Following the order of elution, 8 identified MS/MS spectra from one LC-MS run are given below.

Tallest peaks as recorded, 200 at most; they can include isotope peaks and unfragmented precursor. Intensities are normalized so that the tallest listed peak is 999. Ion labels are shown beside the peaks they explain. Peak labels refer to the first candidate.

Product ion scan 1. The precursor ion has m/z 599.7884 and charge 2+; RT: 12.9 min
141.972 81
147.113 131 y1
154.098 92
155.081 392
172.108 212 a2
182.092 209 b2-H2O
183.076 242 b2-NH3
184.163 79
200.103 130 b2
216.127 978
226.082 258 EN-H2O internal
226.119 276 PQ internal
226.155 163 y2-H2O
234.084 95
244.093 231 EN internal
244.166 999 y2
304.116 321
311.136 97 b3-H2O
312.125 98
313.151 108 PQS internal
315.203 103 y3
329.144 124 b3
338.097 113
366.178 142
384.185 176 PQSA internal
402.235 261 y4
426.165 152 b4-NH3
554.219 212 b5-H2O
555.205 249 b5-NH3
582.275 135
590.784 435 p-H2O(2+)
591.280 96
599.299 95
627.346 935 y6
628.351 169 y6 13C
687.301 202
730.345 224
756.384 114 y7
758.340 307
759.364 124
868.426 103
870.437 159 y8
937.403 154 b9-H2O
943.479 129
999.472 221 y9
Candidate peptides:
1) QAENEPQSAPK	0.99
Monoisotopic mass: 1197.5626 Da
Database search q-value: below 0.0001

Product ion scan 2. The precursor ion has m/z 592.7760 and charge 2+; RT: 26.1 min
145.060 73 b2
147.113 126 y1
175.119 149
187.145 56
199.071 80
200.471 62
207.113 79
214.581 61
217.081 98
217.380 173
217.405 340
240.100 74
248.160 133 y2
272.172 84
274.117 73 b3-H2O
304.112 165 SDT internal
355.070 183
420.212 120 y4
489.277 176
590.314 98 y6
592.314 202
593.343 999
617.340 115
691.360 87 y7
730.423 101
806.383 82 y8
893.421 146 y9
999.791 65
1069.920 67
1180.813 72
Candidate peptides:
1) GSFSDTGLGDTK	0.99
Monoisotopic mass: 1183.5357 Da
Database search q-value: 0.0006

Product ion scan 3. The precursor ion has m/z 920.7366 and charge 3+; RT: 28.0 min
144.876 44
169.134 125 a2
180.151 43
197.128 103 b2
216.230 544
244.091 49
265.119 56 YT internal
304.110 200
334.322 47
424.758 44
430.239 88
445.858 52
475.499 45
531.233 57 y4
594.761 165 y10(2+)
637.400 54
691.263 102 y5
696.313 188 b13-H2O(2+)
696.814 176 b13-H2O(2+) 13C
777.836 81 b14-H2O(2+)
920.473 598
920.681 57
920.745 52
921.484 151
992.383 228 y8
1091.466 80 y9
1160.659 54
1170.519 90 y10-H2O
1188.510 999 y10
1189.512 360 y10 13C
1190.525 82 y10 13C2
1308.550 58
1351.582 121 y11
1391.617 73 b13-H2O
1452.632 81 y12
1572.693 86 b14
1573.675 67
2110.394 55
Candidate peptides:
1) VPGC[+57.0215]AHHADSLYTYPVATEC[+57.0215]HC[+57.0215]SK	0.90
Monoisotopic mass: 2759.1890 Da
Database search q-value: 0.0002

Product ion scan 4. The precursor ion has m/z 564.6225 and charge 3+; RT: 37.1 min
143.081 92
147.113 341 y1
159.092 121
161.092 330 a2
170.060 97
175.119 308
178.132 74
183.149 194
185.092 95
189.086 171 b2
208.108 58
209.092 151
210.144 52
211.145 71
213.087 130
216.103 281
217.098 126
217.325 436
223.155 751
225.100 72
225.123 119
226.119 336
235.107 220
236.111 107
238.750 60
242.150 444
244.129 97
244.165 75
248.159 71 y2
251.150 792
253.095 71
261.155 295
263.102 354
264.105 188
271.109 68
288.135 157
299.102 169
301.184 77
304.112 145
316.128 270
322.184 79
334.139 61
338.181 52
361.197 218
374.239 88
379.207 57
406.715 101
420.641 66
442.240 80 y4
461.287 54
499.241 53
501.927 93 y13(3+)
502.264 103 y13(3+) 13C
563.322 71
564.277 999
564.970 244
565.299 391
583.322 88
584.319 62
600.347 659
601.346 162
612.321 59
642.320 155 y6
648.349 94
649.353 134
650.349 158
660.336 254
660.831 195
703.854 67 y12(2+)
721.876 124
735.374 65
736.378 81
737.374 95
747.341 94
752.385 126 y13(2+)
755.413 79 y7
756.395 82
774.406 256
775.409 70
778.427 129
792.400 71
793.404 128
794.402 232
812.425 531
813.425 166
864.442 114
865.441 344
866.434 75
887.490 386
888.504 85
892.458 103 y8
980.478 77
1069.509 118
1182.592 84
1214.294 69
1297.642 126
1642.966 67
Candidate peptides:
1) TSPLQC[+57.0215]IHIAEGHTK	0.90
Monoisotopic mass: 1690.8461 Da
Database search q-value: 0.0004

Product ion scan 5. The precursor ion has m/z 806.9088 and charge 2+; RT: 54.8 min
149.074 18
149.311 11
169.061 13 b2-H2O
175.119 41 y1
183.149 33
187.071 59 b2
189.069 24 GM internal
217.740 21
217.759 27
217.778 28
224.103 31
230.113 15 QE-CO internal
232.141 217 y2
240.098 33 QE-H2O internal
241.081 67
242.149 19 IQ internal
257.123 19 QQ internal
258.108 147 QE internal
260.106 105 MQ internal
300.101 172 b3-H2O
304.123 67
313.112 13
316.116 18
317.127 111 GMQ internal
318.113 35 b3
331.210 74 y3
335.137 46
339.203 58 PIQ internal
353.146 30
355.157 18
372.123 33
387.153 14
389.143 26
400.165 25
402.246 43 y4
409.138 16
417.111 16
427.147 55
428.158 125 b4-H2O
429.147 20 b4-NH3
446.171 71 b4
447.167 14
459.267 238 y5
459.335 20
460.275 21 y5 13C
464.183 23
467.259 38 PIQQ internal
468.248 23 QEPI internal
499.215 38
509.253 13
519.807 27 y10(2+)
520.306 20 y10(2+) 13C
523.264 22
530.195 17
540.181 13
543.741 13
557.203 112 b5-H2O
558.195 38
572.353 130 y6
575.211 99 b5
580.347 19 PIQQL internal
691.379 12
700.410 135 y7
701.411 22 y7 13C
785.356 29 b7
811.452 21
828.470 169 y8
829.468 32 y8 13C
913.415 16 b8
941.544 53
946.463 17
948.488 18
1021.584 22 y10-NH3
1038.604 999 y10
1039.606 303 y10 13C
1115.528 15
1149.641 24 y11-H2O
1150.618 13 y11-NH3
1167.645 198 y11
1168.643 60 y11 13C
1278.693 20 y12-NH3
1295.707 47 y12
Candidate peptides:
1) EGMQEPIQQLGAVGR	0.99
Monoisotopic mass: 1611.8039 Da
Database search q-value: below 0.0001

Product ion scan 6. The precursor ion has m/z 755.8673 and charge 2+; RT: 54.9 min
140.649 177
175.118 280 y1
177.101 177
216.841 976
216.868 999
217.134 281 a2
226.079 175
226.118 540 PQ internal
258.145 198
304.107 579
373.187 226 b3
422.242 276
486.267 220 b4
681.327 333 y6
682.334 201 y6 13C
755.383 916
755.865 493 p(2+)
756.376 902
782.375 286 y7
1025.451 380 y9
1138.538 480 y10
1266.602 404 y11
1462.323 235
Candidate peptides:
1) FPQLNETSFANSR	0.99
Monoisotopic mass: 1509.7212 Da
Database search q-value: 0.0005

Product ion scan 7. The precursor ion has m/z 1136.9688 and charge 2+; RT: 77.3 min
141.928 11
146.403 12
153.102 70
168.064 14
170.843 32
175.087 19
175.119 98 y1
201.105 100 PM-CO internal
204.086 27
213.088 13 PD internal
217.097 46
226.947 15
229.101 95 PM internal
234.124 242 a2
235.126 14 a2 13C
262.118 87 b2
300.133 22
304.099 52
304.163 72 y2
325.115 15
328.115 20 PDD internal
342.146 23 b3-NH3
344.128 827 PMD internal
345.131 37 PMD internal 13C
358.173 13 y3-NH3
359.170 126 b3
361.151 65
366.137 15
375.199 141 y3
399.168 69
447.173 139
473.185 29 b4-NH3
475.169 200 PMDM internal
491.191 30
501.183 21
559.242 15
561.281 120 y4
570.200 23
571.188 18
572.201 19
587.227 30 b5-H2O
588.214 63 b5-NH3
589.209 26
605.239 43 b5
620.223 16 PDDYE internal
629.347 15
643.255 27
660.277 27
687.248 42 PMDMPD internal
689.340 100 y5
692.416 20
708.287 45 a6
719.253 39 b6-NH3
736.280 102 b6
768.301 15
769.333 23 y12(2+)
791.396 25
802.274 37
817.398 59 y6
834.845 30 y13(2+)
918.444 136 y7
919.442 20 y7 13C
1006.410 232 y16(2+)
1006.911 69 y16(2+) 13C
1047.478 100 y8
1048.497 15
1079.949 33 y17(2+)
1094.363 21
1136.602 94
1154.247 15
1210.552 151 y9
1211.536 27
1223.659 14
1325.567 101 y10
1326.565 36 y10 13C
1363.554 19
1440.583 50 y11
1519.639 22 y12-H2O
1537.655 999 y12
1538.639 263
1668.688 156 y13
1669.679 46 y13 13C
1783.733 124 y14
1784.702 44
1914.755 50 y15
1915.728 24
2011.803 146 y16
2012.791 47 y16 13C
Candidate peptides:
1) NFPMDMPDDYETQQWAER	0.99
Monoisotopic mass: 2271.9201 Da
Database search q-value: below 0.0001

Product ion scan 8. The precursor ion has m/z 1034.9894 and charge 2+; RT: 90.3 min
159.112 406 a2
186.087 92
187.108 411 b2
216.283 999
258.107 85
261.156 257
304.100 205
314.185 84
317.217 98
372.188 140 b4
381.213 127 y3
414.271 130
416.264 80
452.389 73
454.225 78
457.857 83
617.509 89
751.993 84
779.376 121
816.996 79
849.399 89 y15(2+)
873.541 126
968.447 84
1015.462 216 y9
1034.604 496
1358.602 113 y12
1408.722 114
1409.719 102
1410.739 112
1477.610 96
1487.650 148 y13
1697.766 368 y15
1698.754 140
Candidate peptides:
1) SVGQPLEDDLFDSGDIFSK	0.90
Monoisotopic mass: 2067.9637 Da
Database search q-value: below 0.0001

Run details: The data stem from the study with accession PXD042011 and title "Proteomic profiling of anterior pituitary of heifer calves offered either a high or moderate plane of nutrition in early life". Sampled organism(s): Bos taurus. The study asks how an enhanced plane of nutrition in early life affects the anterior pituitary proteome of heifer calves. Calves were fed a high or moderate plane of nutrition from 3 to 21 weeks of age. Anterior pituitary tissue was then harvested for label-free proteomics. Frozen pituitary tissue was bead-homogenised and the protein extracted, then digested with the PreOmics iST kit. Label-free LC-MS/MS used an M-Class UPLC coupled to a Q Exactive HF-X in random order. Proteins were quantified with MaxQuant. Sample details: material: anterior pituitary; time: 21 weeks of age. Proteins were subjected to digestion with trypsin. Fragmentation method: HCD.